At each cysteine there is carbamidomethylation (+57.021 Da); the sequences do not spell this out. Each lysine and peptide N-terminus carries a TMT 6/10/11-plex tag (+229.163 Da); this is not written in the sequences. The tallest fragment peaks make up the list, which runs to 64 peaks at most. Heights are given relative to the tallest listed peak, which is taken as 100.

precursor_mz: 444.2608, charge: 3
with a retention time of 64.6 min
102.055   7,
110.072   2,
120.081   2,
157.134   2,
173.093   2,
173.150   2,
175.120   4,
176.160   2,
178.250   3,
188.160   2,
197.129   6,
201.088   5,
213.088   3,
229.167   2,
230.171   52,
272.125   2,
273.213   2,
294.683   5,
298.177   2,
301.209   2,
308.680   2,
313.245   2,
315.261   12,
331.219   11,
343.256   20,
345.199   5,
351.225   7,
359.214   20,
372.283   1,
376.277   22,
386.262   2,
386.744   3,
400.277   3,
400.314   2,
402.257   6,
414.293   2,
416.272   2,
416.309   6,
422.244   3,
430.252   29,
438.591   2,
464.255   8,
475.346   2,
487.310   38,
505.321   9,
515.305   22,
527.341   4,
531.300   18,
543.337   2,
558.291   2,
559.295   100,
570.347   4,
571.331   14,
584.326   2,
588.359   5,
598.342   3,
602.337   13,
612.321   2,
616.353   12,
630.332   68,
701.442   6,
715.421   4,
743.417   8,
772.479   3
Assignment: EAGIPEEK (confidence 90%)
Monoisotopic mass: 1329.7546 Da; Mass error: +4.5 ppm; Share of listed intensity explained: 34%; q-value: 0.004; Protein match: Amidohydrolase (Dhaf_2941, B8FYP1); Position in protein: 348-355; Measured neutral mass: 1329.761 Da
Marked peaks: 230.171 -> intact tag; 487.310 -> y2-H2O; 430.252 -> b2; 376.277 -> y1; 359.214 -> b1; 616.353 -> y3-H2O; 331.219 -> a1; 505.321 -> y2; 102.055 -> imm E; 402.257 -> a2; 438.591 -> precursor-NH3+++; 308.680 -> y3-H2O++

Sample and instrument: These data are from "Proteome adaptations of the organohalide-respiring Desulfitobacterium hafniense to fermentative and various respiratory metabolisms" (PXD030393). Material from Desulfitobacterium hafniense DCB-2 was analysed. Recorded for this sample: strain: DCB-2; material: cells; extract: OFF-Gel peptide fraction; fraction: 01. Protease used: trypsin. Spectra from Orbitrap Fusion Lumos, fragmentation method HCD.